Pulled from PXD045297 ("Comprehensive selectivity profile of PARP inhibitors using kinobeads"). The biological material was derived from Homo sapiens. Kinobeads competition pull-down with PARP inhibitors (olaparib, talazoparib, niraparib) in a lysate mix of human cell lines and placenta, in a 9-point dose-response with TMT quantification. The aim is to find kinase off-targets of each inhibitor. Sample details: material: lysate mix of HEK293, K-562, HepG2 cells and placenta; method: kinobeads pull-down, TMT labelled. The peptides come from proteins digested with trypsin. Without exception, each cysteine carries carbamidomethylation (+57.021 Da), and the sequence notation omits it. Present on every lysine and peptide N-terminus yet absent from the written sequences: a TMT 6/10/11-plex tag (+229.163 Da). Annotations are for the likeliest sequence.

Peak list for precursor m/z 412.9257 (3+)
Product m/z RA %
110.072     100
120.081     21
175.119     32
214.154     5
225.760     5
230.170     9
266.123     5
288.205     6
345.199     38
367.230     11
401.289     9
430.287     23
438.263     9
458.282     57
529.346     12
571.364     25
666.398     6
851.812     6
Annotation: 175.12 y1 | 288.21 y2 | 401.29 y3 | 529.35 y4 | 666.40 y5 | 345.20 b1 | 458.28 b2 | 571.36 b3 | 430.29 a2 | 110.07 H immonium | 230.17 tag ion
Peptide: DLIHQLLR
Match probability: 99%
Molecular formula: C53[13C]4H98N15[15N]O14; Explained intensity: 83%; Bond coverage: 7 of 7; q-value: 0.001; From protein: Serine/threonine-protein kinase PLK4 (PLK4, O00444); Protein positions: 240-247; Species: Homo sapiens; Precursor neutral mass: 1235.755 Da